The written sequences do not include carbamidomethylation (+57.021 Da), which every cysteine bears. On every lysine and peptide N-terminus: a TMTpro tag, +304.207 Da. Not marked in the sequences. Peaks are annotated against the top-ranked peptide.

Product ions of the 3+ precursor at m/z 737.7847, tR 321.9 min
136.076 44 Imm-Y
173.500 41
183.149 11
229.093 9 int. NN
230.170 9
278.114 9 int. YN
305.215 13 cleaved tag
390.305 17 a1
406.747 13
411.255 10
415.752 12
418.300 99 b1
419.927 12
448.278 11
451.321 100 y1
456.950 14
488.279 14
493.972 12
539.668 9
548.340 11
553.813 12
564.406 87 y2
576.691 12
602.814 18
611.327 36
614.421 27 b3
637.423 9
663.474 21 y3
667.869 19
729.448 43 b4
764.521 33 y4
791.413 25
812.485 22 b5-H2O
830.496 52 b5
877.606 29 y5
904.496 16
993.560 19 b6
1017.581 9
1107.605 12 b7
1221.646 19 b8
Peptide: IPVDTYNNILTVLK
Reliability: very likely
Other candidates: none
Mods: only the fixed ones; Monoisotopic mass: 2210.3172 Da; Mass error: +6.8 ppm; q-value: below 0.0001; Observed mass: 2210.332 Da; Stretches of unproven order: P2-V3
Probable second peptide in the scan: ELEDLLSPLEESVK, charge 3, m/z 737.09; its peaks: y3 (637.423), b4 (791.413), b5 (904.496), b6 (1017.581)

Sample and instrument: The sample derives from Mus musculus. The digestion used trypsin. Data were collected with HCD fragmentation on Orbitrap Fusion.